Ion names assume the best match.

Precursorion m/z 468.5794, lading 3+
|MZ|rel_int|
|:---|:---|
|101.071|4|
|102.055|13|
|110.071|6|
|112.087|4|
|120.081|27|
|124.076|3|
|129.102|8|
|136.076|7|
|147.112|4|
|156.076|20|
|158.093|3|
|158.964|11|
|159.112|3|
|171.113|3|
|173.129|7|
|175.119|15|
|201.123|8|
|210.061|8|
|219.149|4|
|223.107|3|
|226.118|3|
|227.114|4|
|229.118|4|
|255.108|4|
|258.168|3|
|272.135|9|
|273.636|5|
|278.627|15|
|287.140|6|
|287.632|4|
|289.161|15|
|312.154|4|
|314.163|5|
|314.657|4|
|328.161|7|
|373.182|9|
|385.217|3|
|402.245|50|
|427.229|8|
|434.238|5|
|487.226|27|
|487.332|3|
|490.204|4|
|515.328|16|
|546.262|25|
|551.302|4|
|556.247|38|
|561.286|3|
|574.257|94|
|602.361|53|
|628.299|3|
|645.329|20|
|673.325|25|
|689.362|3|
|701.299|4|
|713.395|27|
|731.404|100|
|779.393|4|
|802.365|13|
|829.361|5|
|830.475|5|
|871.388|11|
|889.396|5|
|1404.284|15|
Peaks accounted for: {"y6": 731.404, "b5": 574.257, "y5": 602.361, "y3": 402.245, "b5-H2O": 556.247, "y6-H2O": 713.395, "b4": 487.226, "a5": 546.262, "b6": 673.325, "a6": 645.329, "y4": 515.328, "y1": 175.119, "b5-H2O 2+": 278.627, "y2": 289.161, "b7": 802.365, "Imm-E": 102.055, "b8-H2O": 871.388, "y2-NH3": 272.135, "b3": 373.182, "SL internal": 201.123, "b6-H2O 2+": 328.161, "SL-CO internal": 173.129, "b8": 889.396, "y7": 830.475, "b5 2+": 287.632, "VE internal": 229.118, "b2-NH3": 227.114, "Imm-R-NH3": 112.087, "y3-NH3": 385.217, "y1-NH3": 158.093, "y4 2+": 258.168}
Top candidate: RSENSVESLLNR
Match confidence: very strong, 99%
Alternative assignments: none
Modified residues: none | Calculated monoisotopic mass: 1402.7165 Da | Mass error: -0.1 ppm | Matched intensity: 76% | Backbone bonds with an ion: 9 of 11 | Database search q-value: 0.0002 | Protein match: Protein translocase subunit SecY (secY, A0A060HJD1) | Residues: 401-412 | Protein's organism: Nitrososphaera viennensis

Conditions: Source organism: Nitrososphaera viennensis EN76. The sample: strain: EN76; material: membrane fraction; medium: freshwater medium with ammonium chloride and pyruvate; setting: continuous bioreactor culture; extract: n-dodecyl-beta-D-maltoside solubilised membrane proteins, gel bands. Peptides were produced with trypsin as the protease. The peptides were measured on Q Exactive HF. Multiply charged fragments may be listed at their singly charged m/z, since the data were charge-deconvoluted.